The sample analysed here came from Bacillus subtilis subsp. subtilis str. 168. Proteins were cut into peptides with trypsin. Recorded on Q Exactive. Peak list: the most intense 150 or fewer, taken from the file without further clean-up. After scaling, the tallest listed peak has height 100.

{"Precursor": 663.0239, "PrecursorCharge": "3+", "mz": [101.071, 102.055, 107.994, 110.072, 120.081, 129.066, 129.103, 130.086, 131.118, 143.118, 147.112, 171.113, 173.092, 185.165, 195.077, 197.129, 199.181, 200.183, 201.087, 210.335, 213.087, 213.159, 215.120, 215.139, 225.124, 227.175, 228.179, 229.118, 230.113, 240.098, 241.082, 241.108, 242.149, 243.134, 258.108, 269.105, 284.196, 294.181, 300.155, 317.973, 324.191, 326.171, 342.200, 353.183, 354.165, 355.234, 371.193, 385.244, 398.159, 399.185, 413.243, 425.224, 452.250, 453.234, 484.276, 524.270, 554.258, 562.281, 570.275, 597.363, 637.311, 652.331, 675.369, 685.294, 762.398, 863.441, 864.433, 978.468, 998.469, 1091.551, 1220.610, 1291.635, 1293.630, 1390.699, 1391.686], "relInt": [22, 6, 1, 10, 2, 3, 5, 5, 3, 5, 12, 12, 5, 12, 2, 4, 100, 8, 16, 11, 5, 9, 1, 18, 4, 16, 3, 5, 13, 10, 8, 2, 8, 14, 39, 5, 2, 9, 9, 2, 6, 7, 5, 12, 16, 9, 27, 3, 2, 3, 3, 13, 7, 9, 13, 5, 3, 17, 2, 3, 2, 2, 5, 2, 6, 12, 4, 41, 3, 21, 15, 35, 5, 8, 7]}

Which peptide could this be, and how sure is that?
LIQEIVAEIDTSLHMFK
ID confidence: 99%

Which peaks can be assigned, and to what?
147.11 is y(1); 294.18 is y(2); 425.22 is y(3); 562.28 is y(4); 675.37 is y(5); 762.40 is y(6); 863.44 is y(7); 978.47 is y(8); 1091.55 is y(9); 1220.61 is y(10); 1291.64 is y(11); 1390.70 is y(12); 227.18 is b(2); 355.23 is b(3); 484.28 is b(4); 597.36 is b(5); 129.10 is y(1)-H2O; 130.09 is y(1)-NH3; 637.31 is y(11)-H2O++; 199.18 is a(2); 143.12 is int VA-CO; 171.11 is int VA; 173.09 is int AE-CO; 185.17 is int IV-CO; 201.09 is int AE; 213.16 is int IV; 215.14 is int EI-CO; 225.12 is int EI-H2O; 229.12 is int ID; 230.11 is int QE-CO; 240.10 is int QE-H2O; 242.15 is int IQ; 243.13 is int EI; 258.11 is int QE; 269.11 is int HM; 284.20 is int IVA; 300.16 is int VAE; 324.19 is int EIV-H2O; 342.20 is int EIV; 353.18 is int IQE-H2O; 371.19 is int IQE; 413.24 is int EIVA; 101.07 is immonium Q; 102.06 is immonium E; 110.07 is immonium H; 120.08 is immonium F; 200.18 is a(2) M+1; 228.18 is b(2) M+1

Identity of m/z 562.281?
You are looking at y(4) at m/z 562.281, which corresponds to the last 4 residues (HMFK), charge 1+.

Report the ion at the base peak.
The ion observed at m/z 199.181 is a(2). It represents the first 2 residues (LI), charge 1+, minus CO.